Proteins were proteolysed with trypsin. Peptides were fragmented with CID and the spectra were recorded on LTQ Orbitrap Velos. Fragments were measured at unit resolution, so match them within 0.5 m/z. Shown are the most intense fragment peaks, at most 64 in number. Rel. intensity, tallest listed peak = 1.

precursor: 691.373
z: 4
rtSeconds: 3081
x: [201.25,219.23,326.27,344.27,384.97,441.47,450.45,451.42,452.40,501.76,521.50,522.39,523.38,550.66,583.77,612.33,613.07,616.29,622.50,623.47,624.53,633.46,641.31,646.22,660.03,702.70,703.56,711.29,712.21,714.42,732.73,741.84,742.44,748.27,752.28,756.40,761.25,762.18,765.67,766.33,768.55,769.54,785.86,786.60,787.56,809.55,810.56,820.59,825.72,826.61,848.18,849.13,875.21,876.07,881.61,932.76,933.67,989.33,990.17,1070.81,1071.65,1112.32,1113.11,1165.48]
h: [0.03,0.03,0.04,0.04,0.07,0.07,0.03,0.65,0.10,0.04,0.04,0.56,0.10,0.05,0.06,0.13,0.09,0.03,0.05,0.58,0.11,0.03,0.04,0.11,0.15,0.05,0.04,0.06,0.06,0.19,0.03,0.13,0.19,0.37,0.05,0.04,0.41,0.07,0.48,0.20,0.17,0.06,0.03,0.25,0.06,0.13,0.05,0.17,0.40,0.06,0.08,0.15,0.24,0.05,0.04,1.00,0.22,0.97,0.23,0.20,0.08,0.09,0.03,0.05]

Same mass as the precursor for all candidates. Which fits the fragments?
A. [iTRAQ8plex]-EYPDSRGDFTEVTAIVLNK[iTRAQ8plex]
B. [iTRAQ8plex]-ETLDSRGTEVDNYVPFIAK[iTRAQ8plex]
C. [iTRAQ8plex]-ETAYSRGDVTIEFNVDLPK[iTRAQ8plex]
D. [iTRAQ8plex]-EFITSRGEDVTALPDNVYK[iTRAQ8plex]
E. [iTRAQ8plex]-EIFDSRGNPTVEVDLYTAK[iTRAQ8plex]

[iTRAQ8plex]-EIFDSRGNPTVEVDLYTAK[iTRAQ8plex], option E.

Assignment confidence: 99%
Assigned peaks: 932.76 [b14^2+], 989.33 [b15^2+], 451.42 [y1], 623.47 [y3], 522.39 [y2], 761.25 [b11^2+], 825.72 [b12^2+], 786.60 [y4], 875.21 [b13^2+], 1070.81 [b16^2+], 768.55 [y4-H2O], 809.55 [b4], 612.33 [b8^2+], 624.53 [y3 isotope], 523.38 [y2 isotope], 452.40 [y1 isotope], 1112.32 [b17-H2O^2+], 787.56 [y4 isotope], 810.56 [b4 isotope], 1165.48 [y18^2+], 881.61 [y5-H2O], 450.45 [y5^2+]